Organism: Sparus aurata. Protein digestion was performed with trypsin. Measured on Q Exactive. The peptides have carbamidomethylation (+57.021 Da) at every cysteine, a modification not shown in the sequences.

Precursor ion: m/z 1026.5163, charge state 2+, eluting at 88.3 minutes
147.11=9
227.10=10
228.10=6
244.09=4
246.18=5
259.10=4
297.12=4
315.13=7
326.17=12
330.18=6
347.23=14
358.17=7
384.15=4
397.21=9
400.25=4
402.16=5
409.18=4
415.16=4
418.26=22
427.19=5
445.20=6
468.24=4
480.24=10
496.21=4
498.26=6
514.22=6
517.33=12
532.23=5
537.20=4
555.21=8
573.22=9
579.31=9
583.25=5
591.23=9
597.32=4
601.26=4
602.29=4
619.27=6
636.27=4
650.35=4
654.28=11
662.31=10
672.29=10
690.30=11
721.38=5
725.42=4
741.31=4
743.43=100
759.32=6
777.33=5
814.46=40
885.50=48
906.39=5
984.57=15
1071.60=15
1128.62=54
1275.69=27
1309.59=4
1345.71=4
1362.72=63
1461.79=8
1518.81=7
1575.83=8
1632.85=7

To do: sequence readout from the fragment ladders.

The precursor appears at m/z 1026.5163 with charge 2+; its neutral mass is 2051.018 Da.

y series from the C-terminal end, starting value H2O + H+ (19.018):
y1 147.11: +128.09 = K
y2 246.18: +99.07 = V
y3 347.23: +101.05 = T
y4 418.26: +71.03 = A
y5 517.33: +99.07 = V
y7 743.43: +226.10 = a gap, perhaps E + P
y8 814.46: +71.03 = A
y9 885.50: +71.04 = A
y10 984.57: +99.07 = V
y11 1071.60: +87.03 = S
y12 1128.62: +57.02 = G
y13 1275.69: +147.07 = F
y14 1362.72: +87.03 = S
y15 1461.79: +99.07 = V
y16 1518.81: +57.02 = G
y17 1575.83: +57.02 = G
y18 1632.85: +57.02 = G
The last y ion falls 419.18 short of MH+, which corresponds to a stretch that the mass alone does not identify

b ladder (N-terminus first), start = proton (1.007):
b 591.23: +590.22 = a stretch that the mass alone does not identify
b 690.30: +99.07 = V
b 777.33: +87.03 = S
b 1309.59: +532.26 = a stretch that the mass alone does not identify

What the steps support is <gap 419.18>GGGVSFGSVAA<gap 226.10>VATVK; they leave the rest open.

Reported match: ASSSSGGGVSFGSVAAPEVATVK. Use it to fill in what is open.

419.18 Da is ASSSS, whose residues add up to 419.165.
226.10 Da is PE, whose residues add up to 226.095.
Its calculated mass is 2051.017 Da, and the precursor gives 2051.018.

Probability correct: 99%
Peak annotations: 147.11 y1 | 227.10 int(PE) | 228.10 b3-18 | 246.18 y2 | 259.10 int(SGGG) | 315.13 b4-18 | 326.17 int(PEV) | 347.23 y3 | 397.21 int(APEV) | 400.25 y4-18 | 402.16 b5-18 | 418.26 y4 | 498.26 int(PEVAT) | 517.33 y5 | 573.22 b8-18 | 591.23 b8 | 597.32 int(PEVATV) | 662.31 a9 | 672.29 b9-18 | 690.30 b9 | 725.42 y7-18 | 743.43 y7 | 759.32 b10-18 | 777.33 b10 | 814.46 y8 | 885.50 y9 | 906.39 b11-18 | 984.57 y10 | 1071.60 y11 | 1128.62 y12 | 1275.69 y13 | 1309.59 b16 | 1362.72 y14 | 1461.79 y15 | 1518.81 y16 | 1575.83 y17 | 1632.85 y18